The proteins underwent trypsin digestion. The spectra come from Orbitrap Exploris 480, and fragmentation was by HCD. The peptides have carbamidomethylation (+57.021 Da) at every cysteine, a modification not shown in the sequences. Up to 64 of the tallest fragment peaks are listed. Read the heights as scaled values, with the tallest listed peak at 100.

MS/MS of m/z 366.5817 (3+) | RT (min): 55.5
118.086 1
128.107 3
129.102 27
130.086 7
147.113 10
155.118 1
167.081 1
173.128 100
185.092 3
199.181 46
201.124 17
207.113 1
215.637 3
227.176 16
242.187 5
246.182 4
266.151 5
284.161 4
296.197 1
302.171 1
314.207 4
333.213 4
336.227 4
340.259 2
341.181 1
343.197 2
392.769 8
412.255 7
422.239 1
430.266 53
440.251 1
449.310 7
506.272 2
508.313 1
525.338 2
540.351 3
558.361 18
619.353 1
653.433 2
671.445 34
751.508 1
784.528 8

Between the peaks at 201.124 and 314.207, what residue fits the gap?
Taking the difference yields 113.083, in agreement with leucine or isoleucine (L/I), residue mass 113.084.

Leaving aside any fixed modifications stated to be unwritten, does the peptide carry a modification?
No, nothing to report.

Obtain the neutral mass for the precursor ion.
M = (m/z − 1.00728) × 3 = 1096.723 Da.

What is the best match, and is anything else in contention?
SLLILKPSVK [0.99]

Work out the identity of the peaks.
y(1)-H2O (129.102), y(1)-NH3 (130.086), y(1) (147.113), int PS-H2O (167.081), a(2) (173.128), int PS (185.092), int LL-CO (199.181), b(2) (201.124), y(4)(2+) (215.637), int LL (227.176), int LK (242.187), y(2) (246.182), int PSV-H2O (266.151), int PSV (284.161), b(3)-H2O (296.197), b(3) (314.207), y(3) (333.213), y(6)(2+) (336.227), int LLI (340.259), y(7)(2+) (392.769), y(4)-H2O (412.255), y(4) (430.266), y(8)(2+) (449.310), y(5)-H2O (540.351), y(5) (558.361), y(6)-H2O (653.433), y(6) (671.445), y(7) (784.528)

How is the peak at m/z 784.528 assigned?
At m/z 784.528: y(7), corresponding to the last 7 residues (ILKPSVK), charge 1+.

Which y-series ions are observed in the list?
y1, y2, y3, y4, y5, y6, y7 and y8.

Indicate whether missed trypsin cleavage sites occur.
None were missed.